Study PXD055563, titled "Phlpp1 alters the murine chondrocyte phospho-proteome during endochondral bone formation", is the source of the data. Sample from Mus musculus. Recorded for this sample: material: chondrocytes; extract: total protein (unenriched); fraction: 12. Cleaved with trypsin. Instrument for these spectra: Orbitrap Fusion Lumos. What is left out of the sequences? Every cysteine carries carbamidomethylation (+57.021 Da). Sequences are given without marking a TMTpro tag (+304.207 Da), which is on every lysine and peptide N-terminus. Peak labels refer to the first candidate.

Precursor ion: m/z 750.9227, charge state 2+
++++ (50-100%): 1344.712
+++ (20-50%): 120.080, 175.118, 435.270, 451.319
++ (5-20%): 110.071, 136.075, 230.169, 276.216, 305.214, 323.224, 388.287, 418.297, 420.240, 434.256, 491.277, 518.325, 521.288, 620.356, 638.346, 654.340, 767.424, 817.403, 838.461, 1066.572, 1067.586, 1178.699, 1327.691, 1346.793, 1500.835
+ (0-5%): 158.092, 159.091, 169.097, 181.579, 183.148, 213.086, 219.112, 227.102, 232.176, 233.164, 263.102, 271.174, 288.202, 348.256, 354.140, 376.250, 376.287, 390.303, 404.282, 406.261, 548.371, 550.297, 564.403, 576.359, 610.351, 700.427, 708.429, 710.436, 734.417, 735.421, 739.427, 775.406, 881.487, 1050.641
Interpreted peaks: 175.12 y_1 +R, 288.20 y_2 +L, 435.27 y_3 +F, 550.30 y_4 +D, 734.42 y_6 +AL, 881.49 y_7 +F, 1067.59 y_9 +SV, 434.26 b_1 +E, 521.29 b_2 +S, 620.36 b_3 +V, 767.42 b_4 +F, 838.46 b_5 +A, 1066.57 b_7 +LD, 158.09 y_1-NH3, 271.17 y_2-NH3, 406.26 a_1, 739.43 a_4, 1500.84 parent, 120.08 F immonium, 305.21 whole tag
Candidate: ESVFALDFLR, very high, 99%
PTMs: only the fixed ones
Elemental formula: C64[13C]7H110N14[15N]2O19
Monoisotopic mass: 1499.8309 Da
Error: -0.0 ppm
Bond coverage: 9 of 9
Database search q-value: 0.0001
Protein: Surfeit locus protein 6 (Surf6, P70279)
Order not fixed by the main ion series: none